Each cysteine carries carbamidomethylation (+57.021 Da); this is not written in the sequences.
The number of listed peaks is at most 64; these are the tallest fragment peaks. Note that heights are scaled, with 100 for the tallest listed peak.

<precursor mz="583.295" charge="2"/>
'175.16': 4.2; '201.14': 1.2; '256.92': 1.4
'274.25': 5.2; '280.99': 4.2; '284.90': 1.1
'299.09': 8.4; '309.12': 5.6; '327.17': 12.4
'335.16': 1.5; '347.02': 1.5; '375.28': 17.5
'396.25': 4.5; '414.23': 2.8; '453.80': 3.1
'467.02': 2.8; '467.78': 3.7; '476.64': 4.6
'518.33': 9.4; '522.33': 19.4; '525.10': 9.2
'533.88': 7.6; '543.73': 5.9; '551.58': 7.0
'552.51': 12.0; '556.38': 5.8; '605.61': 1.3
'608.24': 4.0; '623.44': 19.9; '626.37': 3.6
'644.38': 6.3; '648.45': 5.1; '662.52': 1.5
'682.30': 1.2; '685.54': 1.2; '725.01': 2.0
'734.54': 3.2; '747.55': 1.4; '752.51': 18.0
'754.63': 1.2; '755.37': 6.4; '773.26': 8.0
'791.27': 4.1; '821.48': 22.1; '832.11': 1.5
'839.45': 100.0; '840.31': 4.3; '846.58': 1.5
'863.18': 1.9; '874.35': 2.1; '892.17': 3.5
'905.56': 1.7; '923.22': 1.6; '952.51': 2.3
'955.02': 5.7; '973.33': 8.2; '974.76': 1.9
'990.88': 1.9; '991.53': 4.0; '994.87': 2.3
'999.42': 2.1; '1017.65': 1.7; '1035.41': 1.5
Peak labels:
m/z 175.16: y1 +R
m/z 274.25: y2 +V
m/z 375.28: y3 +T
m/z 522.33: y4 +F
m/z 623.44: y5 +T
m/z 752.51: y6 +E
m/z 839.45: y7 +S
m/z 952.51: y8 +I
m/z 533.88: y10++ +GG
m/z 327.17: b4
m/z 414.23: b5 +S
m/z 644.38: b7 +ET
m/z 791.27: b8 +F
m/z 991.53: b10 +TV
m/z 734.54: y6-H2O
m/z 821.48: y7-H2O
m/z 309.12: b4-H2O
m/z 396.25: b5-H2O
m/z 626.37: b7-H2O
m/z 773.26: b8-H2O
m/z 299.09: a4
m/z 840.31: y7 iso1
Match: [Acetyl]-GGGISETFTVR
Probability: 0.85
Alternative assignments: none found
Mods: acetylation on the N-terminus; Chemical formula: C50H80N14O18; Calculated monoisotopic mass: 1164.5775 Da; Backbone bonds with an ion: 9 of 10; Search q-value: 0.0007; Species: Bacillus subtilis; Neutral mass: 1164.575 Da

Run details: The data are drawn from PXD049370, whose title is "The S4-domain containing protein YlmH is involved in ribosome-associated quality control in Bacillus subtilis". The specimen is from Bacillus subtilis subsp. subtilis str. 168. The sample: strain: 168; material: cells; medium: LB; extract: anti-FLAG affinity pull-down, in-gel tryptic digest. The digestion used trypsin. Spectra from Q Exactive Plus. MS2 resolution: low (0.5 m/z tolerance).